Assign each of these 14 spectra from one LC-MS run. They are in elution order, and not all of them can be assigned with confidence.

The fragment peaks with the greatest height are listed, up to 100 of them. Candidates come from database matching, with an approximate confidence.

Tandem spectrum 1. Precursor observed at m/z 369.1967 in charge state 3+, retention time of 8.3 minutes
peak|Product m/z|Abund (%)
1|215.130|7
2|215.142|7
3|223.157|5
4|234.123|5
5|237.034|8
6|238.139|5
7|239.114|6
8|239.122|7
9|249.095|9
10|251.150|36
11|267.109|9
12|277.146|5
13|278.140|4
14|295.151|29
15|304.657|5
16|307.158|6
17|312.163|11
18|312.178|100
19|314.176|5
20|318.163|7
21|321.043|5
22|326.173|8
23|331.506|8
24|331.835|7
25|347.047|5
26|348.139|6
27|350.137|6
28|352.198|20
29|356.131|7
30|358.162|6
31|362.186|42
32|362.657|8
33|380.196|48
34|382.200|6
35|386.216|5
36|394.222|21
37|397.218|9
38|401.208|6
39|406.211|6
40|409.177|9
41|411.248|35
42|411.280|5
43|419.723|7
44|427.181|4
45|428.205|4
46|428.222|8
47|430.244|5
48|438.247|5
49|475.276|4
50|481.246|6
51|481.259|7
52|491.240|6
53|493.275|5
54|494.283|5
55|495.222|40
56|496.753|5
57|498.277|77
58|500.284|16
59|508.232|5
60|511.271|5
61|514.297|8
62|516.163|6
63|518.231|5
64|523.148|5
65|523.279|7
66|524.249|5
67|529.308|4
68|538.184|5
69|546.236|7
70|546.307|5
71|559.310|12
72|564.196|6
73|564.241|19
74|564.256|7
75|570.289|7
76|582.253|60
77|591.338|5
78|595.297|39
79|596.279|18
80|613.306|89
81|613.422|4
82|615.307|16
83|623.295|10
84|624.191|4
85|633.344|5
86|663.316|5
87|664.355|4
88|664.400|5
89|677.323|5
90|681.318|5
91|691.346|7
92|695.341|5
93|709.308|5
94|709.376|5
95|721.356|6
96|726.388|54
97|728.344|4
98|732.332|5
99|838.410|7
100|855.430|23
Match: LHEIDSVHR
How sure: 99%
Calculated monoisotopic mass: 1104.5676 Da
Matched peaks: 312.178 y2, 613.306 y5, 498.277 y4, 726.388 y6, 380.196 b3, 362.186 b3-18, 495.222 int. HEID, 595.297 y5-18, 251.150 b2, 411.248 y3, 295.151 y2-17, 855.430 y7, 394.222 y3-17, 352.198 a3, 596.279 y5-17, 267.109 int. HE, 428.222 y7^2, 838.410 y7-17, 239.114 int. HE-28, 481.246 y4-17, 307.158 y5^2, 358.162 int. EID, 223.157 a2, 304.657 b5^2, 238.139 b4-18^2, 677.323 b6-18, 493.275 b4, 496.753 y8^2, 695.341 b6, 709.376 y6-17

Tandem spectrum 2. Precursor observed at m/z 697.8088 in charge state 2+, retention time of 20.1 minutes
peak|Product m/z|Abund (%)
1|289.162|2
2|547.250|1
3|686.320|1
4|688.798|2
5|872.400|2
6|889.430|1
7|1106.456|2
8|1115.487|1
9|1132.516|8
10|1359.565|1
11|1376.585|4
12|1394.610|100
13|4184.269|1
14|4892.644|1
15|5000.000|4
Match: FDNEWREENR
How sure: 90%
Calculated monoisotopic mass: 1393.6011 Da
Matched peaks: 1394.610 precursor, 1132.516 y8, 688.798 precursor-18^2, 1106.456 b8, 289.162 y2, 872.400 y6-17, 889.430 y6, 686.320 y5-17, 547.250 y4, 1115.487 y8-17

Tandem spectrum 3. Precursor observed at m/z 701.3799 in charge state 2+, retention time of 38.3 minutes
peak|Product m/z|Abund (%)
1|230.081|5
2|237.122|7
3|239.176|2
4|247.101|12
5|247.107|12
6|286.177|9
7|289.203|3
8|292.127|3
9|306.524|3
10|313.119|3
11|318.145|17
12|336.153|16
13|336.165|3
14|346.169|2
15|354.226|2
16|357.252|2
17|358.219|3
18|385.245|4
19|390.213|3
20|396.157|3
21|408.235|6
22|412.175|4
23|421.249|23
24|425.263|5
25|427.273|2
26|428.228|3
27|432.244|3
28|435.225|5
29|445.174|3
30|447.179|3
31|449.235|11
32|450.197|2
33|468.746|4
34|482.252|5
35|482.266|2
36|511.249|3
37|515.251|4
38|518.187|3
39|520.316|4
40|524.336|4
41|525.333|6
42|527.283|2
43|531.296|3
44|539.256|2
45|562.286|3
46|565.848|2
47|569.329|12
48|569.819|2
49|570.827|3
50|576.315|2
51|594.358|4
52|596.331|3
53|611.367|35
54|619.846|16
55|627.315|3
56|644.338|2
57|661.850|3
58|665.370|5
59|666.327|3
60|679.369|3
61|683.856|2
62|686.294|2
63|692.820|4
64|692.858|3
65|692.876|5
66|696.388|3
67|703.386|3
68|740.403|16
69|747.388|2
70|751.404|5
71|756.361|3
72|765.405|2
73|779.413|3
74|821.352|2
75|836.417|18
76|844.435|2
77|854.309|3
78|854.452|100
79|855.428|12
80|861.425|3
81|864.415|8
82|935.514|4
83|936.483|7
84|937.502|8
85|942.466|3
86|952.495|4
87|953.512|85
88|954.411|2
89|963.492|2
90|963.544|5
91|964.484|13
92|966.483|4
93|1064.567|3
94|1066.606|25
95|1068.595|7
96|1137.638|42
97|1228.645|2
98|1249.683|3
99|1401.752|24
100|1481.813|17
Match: YTALVNESVHLR
How sure: 99%
Calculated monoisotopic mass: 1400.7412 Da
Matched peaks: 854.452 y7, 953.512 y8, 1137.638 y10, 611.367 y5, 1066.606 y9, 1401.752 precursor, 421.249 a4, 318.145 b3-18, 336.153 b3, 619.846 y11^2, 740.403 y6, 247.107 b2-18, 569.329 y10^2, 449.235 b4, 286.177 int. TAL, 936.483 y8-17, 237.122 a2, 408.235 y3-17, 425.263 y3, 468.746 y8-17^2, 935.514 y8-18, 524.336 y4, 385.245 int. TALV, 692.858 precursor-17^2, 644.338 b6-18

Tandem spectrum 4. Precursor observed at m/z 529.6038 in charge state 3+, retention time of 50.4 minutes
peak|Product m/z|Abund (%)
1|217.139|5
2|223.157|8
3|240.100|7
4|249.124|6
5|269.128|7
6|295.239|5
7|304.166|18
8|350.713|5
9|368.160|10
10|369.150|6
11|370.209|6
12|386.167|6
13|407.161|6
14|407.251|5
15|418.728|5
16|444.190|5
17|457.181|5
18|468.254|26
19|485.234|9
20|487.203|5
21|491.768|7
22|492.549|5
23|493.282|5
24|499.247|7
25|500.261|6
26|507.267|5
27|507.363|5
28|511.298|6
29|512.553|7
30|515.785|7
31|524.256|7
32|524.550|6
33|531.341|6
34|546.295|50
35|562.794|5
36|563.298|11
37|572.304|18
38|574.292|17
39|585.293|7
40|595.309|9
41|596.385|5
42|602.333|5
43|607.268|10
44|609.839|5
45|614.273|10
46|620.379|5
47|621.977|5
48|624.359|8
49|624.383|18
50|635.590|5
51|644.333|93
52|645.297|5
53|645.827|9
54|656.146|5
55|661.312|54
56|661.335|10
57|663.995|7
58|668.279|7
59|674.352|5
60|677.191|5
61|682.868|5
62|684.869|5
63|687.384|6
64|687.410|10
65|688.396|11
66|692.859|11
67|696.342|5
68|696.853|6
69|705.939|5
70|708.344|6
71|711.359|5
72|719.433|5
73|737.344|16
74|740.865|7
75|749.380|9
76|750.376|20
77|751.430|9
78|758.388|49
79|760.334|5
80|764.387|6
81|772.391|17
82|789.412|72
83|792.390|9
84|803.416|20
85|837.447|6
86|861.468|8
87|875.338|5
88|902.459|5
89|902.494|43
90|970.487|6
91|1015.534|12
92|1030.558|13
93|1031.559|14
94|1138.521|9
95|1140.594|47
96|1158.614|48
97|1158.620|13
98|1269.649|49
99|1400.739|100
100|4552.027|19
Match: ADLEQQIKDLEER
How sure: 99%
Calculated monoisotopic mass: 1585.7948 Da
Matched peaks: 1400.739 y11, 644.333 y10^2, 789.412 y6, 661.312 y5, 546.295 y4, 758.388 y12^2, 1269.649 y10-18, 1158.614 y9, 1140.594 y9-18, 902.494 y7, 304.166 y2, 772.391 y6-17, 1031.559 y8 13C, 1030.558 y8, 368.160 int. EQQ-18, 749.380 y12-18^2, 515.785 y8^2, 386.167 int. EQQ, 370.209 int. QQI, 487.203 int. DLEE, 507.267 y8-17^2

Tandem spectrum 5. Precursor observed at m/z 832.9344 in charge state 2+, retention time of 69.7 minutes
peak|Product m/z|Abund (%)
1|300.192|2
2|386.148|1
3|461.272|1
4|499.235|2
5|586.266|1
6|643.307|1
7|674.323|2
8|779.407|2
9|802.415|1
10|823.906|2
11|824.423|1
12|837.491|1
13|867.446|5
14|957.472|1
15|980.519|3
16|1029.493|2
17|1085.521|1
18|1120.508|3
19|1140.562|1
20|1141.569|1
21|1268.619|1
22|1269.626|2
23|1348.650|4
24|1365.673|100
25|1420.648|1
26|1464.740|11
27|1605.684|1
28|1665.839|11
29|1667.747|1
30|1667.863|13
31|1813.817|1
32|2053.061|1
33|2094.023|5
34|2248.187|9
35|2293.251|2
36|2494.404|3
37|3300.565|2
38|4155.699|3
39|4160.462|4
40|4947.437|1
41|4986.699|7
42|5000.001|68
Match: SLVPQC(+57.02)ISYEELVK
How sure: 90%
Calculated monoisotopic mass: 1663.8491 Da
Matched peaks: 1365.673 y11, 1464.740 y12, 867.446 y7, 1348.650 y11-17, 499.235 int. PQC(+57.02)I, 1269.626 y10 13C, 300.192 b3, 1141.569 y9 13C, 1140.562 y9, 1268.619 y10, 586.266 int. PQC(+57.02)IS, 386.148 int. PQC(+57.02), 824.423 precursor-17^2

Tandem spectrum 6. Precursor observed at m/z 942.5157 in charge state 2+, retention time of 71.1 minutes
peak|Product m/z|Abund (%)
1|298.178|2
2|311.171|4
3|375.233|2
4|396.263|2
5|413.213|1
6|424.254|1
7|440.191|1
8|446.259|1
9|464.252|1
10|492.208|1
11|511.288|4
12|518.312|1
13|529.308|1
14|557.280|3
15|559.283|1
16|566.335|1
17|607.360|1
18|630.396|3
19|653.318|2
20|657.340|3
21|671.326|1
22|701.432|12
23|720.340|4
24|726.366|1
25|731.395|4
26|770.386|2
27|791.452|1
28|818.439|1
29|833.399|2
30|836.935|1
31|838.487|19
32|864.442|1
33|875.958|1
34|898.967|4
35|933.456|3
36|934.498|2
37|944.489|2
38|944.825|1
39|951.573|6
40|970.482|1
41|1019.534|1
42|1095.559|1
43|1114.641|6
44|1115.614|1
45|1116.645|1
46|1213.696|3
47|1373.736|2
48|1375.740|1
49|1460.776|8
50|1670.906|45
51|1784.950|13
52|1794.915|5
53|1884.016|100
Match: VNPISC(+57.02)VYIHALAATVR
How sure: 99%
Calculated monoisotopic mass: 1883.0087 Da
Matched peaks: 1884.016 precursor, 1670.906 y15, 838.487 y8, 1784.950 y16, 701.432 y7, 1460.776 y13, 1114.641 y10, 951.573 y9, 720.340 int. PISC(+57.02)VY, 311.171 b3, 511.288 b5, 630.396 y6, 933.456 b8, 1213.696 y11, 557.280 int. PISC(+57.02)V, 298.178 int. PIS, 375.233 y3, 396.263 a4, 653.318 b6-18, 1373.736 y12, 770.386 b7, 607.360 y11^2, 671.326 b6, 424.254 b4

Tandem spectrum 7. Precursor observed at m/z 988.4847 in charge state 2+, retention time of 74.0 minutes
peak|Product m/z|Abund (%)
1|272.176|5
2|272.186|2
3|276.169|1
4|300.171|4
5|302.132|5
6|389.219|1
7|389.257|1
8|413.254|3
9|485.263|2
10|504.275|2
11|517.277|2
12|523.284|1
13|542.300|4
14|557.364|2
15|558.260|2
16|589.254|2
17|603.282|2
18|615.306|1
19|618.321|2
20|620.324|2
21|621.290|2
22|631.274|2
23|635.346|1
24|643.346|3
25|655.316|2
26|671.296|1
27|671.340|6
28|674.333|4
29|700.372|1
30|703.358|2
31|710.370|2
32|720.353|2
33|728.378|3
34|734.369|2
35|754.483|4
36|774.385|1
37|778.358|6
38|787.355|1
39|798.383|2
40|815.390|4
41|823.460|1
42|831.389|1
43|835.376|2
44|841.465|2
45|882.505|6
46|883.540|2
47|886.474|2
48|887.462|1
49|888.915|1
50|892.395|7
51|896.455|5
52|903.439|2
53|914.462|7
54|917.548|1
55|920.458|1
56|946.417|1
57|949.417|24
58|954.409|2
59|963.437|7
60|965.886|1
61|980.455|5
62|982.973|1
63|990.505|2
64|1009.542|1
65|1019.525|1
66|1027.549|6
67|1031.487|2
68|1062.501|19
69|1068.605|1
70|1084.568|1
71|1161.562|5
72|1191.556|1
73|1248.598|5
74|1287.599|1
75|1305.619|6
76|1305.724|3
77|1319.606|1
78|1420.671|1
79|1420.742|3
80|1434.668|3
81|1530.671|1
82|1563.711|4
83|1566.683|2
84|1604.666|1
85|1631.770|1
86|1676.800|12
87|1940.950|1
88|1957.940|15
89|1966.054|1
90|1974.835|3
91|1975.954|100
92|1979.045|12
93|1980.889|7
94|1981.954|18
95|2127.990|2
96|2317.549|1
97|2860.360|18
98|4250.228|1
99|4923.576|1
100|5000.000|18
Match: WLLEEGSVLGNC(+57.02)NDITR
How sure: 99%
Calculated monoisotopic mass: 1974.9469 Da
Matched peaks: 1975.954 precursor, 949.417 y8, 1062.501 y9, 1676.800 y15, 892.395 y7, 914.462 b8, 671.340 b5, 1305.619 y12, 778.358 y6, 1027.549 b9, 272.176 a2, 896.455 b8-18, 1248.598 y11, 1161.562 y10, 542.300 b4, 300.171 b2, 1563.711 y14, 815.390 b7, 643.346 a5, 413.254 b3, 1434.668 y13, 618.321 y5, 504.275 y4, 485.263 int. LLEE, 886.474 a8, 1009.542 b9-18, 1287.599 y12-18, 276.169 y2, 1084.568 b10, 389.257 y3

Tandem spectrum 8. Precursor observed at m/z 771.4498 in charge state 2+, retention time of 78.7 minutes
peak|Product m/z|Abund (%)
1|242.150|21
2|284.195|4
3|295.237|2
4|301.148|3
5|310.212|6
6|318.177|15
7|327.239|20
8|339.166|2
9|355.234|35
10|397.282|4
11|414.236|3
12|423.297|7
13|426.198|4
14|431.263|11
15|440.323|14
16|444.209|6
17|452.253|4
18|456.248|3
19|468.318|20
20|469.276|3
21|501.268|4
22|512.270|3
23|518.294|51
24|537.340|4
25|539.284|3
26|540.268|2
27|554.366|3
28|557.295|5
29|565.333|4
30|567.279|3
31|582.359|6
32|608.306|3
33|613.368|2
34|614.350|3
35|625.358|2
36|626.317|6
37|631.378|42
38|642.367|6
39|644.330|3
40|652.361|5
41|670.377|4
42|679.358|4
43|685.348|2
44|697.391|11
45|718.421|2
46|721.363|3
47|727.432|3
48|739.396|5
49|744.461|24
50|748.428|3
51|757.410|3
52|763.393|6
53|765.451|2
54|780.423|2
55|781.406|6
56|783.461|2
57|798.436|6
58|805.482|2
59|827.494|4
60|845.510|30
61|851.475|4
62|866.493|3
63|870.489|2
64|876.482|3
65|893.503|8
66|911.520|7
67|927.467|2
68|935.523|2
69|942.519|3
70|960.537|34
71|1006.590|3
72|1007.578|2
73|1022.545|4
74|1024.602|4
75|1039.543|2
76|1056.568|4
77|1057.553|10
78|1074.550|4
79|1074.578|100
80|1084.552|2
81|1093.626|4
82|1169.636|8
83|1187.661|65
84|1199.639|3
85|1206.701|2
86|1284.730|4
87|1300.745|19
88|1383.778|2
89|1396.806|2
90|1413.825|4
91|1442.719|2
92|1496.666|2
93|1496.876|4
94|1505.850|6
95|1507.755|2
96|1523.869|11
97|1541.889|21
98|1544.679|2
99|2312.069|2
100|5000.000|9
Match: AGLLLNDTLLSINGK
How sure: 65%
Could also be: AGLLINDTLLSINGK [35%]
These differ only by I and L, which have the same mass.
Matched peaks (best match): 1074.578 y10, 1187.661 y11, 518.294 y5, 631.378 y6, 355.234 b4, 960.537 y9, 845.510 y8, 744.461 y7, 1541.889 precursor, 242.150 b3, 327.239 a4, 468.318 b5, 1300.745 y12, 318.177 y3, 440.323 a5, 431.263 y4, 697.391 b7, 1057.553 y10-17, 893.503 b9-18, 911.520 b9, 444.209 int. LNDT, 781.406 b8-17, 582.359 b6, 798.436 b8, 642.367 y12-17^2, 1024.602 b10, 565.333 b6-17, 284.195 int. GLL, 1056.568 y10-18, 397.282 int. GLLL, 1093.626 b11-18, 827.494 y8-18, 501.268 y5-17, 1413.825 y13, 727.432 y7-17, 301.148 y3-17, 414.236 y4-17, 614.350 y6-17, 1006.590 b10-18, 456.248 int. LLND, 554.366 a6, 942.519 y9-18, 1396.806 y13-17, 613.368 y6-18, 1007.578 b10-17, 780.423 b8-18, 1206.701 b12-18

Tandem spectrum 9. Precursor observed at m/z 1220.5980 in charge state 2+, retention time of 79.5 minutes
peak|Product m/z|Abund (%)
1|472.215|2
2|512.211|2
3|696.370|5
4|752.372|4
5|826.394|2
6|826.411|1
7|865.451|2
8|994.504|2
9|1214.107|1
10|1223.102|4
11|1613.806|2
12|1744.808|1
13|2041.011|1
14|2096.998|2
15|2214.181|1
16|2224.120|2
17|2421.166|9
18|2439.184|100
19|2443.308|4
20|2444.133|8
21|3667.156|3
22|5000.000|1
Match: SQQPIAAPWDLC(+57.02)ITESPFDHK
How sure: 60%
Matched peaks: 696.370 b7, 2096.998 y18, 1744.808 y14

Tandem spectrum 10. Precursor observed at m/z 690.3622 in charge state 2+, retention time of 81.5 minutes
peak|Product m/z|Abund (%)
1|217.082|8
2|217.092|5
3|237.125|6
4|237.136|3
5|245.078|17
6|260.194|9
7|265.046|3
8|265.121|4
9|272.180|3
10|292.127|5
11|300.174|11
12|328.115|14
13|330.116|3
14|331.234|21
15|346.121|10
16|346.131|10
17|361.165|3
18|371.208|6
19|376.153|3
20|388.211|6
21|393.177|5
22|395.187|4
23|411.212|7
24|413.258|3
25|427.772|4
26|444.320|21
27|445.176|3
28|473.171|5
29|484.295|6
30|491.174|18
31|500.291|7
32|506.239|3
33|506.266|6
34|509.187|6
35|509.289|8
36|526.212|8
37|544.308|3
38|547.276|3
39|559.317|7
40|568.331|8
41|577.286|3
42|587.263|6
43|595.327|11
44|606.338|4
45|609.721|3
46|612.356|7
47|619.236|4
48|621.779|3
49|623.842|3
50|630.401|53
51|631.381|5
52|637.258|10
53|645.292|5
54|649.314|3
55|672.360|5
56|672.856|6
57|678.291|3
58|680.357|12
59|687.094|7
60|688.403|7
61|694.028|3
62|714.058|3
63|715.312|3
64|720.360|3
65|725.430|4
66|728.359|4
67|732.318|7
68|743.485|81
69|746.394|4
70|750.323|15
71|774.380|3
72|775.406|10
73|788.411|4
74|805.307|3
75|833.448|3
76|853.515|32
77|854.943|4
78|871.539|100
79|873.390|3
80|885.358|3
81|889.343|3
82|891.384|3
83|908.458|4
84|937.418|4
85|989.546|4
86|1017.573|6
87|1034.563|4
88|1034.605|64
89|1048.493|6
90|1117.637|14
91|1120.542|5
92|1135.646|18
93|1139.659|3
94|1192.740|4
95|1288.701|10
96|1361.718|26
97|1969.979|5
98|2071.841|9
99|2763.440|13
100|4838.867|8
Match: DETYQIWLALK
How sure: 99%
Calculated monoisotopic mass: 1378.7133 Da
Matched peaks: 871.539 y7, 743.485 y6, 1034.605 y8, 630.401 y5, 444.320 y4, 331.234 y3, 491.174 b4-18, 1135.646 y9, 245.078 b2, 750.323 b6, 328.115 b3-18, 1117.637 y9-18, 300.174 int. IW, 346.121 b3, 637.258 b5, 260.194 y2, 217.082 a2, 509.289 y8-17^2, 568.331 y9^2, 732.318 b6-18, 559.317 y9-18^2, 371.208 int. WLA, 1017.573 y8-17, 237.125 int. TY-28, 484.295 int. IWLA, 509.187 b4, 292.127 int. YQ, 1120.542 b9, 393.177 int. TYQ, 619.236 b5-18, 265.121 int. TY, 623.842 y10-18^2, 413.258 int. IWL

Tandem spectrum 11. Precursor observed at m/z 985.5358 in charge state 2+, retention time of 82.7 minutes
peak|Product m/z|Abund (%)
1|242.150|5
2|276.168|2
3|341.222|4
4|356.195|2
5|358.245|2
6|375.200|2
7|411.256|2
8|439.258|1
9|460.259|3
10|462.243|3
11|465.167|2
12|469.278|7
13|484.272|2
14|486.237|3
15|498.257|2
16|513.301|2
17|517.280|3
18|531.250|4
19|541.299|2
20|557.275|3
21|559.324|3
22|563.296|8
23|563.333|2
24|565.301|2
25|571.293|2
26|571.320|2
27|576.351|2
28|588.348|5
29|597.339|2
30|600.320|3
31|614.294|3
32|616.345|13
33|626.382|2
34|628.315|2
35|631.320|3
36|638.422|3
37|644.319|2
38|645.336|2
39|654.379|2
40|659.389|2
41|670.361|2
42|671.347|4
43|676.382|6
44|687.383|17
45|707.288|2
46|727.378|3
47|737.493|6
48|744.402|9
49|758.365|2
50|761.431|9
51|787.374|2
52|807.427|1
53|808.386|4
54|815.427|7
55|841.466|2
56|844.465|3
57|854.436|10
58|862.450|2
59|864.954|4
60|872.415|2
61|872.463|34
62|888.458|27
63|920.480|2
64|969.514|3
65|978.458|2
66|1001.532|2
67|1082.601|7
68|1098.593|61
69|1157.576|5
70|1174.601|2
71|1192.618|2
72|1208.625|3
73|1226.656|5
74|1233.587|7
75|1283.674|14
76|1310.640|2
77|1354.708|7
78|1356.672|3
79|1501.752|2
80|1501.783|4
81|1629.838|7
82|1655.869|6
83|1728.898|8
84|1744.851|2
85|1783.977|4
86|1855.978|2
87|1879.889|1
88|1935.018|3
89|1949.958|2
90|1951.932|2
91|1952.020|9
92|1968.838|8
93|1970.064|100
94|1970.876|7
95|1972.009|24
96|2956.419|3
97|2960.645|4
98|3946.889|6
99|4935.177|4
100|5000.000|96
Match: LQVQFAGQPLPDITWTR
How sure: 99%
Calculated monoisotopic mass: 1969.0421 Da
Matched peaks: 1098.593 y9, 872.463 b8, 888.458 y7, 687.383 b6, 1283.674 y11, 616.345 b5, 744.402 b7, 1728.898 y15, 563.296 y4, 1082.601 b10, 1629.838 y14, 1354.708 y12, 469.278 b4, 815.427 y14^2, 676.382 y5, 1226.656 y10, 242.150 b2, 588.348 a5, 1501.783 y13, 864.954 y15^2, 341.222 b3, 844.465 a8, 462.243 y3, 1208.625 y10-18, 969.514 b9, 727.378 b7-17, 375.200 int. VQF, 356.195 int. QVQ, 670.361 b6-17, 920.480 y16-17^2, 1001.532 y8, 659.389 a6, 276.168 y2, 439.258 int. LPDI

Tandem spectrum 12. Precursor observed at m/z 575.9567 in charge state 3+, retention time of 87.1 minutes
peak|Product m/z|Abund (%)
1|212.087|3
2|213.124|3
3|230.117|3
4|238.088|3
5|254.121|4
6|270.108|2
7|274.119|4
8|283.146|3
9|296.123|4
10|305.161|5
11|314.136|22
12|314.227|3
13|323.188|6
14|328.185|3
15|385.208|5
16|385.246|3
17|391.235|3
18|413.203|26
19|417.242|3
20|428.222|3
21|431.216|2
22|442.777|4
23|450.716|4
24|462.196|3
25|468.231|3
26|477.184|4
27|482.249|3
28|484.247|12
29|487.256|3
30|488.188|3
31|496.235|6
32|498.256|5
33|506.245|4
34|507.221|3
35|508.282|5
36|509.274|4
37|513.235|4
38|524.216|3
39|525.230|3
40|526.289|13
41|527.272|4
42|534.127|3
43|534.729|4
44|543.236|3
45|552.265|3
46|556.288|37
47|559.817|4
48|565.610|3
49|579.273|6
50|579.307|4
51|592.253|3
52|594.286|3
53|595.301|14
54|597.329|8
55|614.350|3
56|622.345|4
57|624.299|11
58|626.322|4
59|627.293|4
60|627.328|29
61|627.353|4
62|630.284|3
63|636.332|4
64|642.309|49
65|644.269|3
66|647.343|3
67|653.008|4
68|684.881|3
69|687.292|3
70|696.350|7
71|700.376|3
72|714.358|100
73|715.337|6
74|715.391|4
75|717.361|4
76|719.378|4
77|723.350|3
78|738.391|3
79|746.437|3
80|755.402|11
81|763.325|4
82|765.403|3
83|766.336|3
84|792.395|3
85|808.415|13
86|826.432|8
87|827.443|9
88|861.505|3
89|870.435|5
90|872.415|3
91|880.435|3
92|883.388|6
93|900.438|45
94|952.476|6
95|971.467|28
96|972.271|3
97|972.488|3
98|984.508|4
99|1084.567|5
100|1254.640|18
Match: TQPTDVLAWSAAYFR
How sure: 99%
Calculated monoisotopic mass: 1724.8522 Da
Matched peaks: 714.358 y6, 642.309 b6, 900.438 y7, 556.288 y4, 627.328 y5, 971.467 y8, 413.203 int. PTDV, 314.136 int. PTD, 808.415 b8-18, 526.289 int. PTDVL, 624.299 b6-18, 755.402 b7, 826.432 b8, 597.329 int. PTDVLA, 696.350 y6-18, 1084.567 y9, 305.161 y2-17, 296.123 int. PTD-18, 274.119 int. WS, 450.716 y7^2, 230.117 b2, 428.222 b4, 468.231 y3-17, 525.230 b5-18, 328.185 int. DVL, 543.236 b5

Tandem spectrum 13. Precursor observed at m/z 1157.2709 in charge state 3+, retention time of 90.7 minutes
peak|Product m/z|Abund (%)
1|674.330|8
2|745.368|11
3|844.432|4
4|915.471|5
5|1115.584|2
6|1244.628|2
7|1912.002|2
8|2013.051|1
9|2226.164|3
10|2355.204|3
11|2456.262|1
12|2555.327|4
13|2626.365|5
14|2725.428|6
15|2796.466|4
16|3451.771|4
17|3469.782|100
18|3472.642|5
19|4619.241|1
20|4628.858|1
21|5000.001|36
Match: LKPPFPADIGLFGC(+57.02)PTTVTNVETVAVAPEIC(+57.02)R
How sure: 90%
Calculated monoisotopic mass: 3468.7785 Da
Matched peaks: 3469.782 precursor, 745.368 y6, 674.330 y5, 2725.428 b26, 915.471 y8, 2626.365 b25, 2555.327 b24, 2796.466 b27, 844.432 y7, 2226.164 b21, 2355.204 b22, 1244.628 y11, 1912.002 b18, 1115.584 y10, 2456.262 b23, 2013.051 b19

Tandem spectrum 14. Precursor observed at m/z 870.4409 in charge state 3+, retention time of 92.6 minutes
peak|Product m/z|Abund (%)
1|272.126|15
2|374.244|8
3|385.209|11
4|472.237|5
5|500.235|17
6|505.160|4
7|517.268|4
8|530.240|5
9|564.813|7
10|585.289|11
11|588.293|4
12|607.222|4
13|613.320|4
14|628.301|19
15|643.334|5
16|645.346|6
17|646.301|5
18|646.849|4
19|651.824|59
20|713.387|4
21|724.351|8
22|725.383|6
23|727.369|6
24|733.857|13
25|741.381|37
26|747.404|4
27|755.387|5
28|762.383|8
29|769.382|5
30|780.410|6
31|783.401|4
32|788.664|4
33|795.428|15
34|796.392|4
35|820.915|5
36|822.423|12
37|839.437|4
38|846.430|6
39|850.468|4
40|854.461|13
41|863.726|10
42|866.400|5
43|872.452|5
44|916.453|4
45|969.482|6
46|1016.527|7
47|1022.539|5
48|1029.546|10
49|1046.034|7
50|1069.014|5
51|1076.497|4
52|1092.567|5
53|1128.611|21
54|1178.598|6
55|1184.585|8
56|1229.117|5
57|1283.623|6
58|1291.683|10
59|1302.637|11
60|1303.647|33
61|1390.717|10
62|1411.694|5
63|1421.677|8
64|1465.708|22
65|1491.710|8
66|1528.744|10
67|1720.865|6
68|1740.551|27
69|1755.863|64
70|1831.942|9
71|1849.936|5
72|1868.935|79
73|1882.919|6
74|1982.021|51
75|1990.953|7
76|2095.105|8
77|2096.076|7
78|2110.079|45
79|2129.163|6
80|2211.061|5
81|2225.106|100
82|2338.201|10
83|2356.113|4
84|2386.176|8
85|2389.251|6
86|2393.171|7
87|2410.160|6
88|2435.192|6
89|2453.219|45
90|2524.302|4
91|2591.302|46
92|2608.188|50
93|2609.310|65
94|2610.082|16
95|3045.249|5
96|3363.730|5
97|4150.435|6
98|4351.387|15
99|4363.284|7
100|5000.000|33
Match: GVDLDQLLDLNTEQLM(+15.99)PLLHC(+57.02)R
How sure: 98%
Calculated monoisotopic mass: 2608.2989 Da
Matched peaks: 2225.106 y18, 1868.935 y15, 2609.310 precursor, 1755.863 y14, 1982.021 y16, 2110.079 y17, 2453.219 y20, 741.381 b7, 628.301 b6, 500.235 b5, 272.126 b3, 795.428 y6, 854.461 b8, 585.289 y4, 385.209 b4, 2338.201 y19, 724.351 b7-17, 1178.598 b11-18, 2435.192 b21, 969.482 b9, 472.237 a5, 820.915 y13^2, 713.387 a7

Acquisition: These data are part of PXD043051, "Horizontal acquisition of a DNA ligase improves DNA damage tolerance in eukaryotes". The material is from Adineta vaga. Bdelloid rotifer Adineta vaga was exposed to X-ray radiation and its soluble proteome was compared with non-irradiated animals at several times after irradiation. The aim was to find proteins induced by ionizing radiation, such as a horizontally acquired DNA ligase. Protein cleavage by trypsin. Acquisition instrument: timsTOF Pro.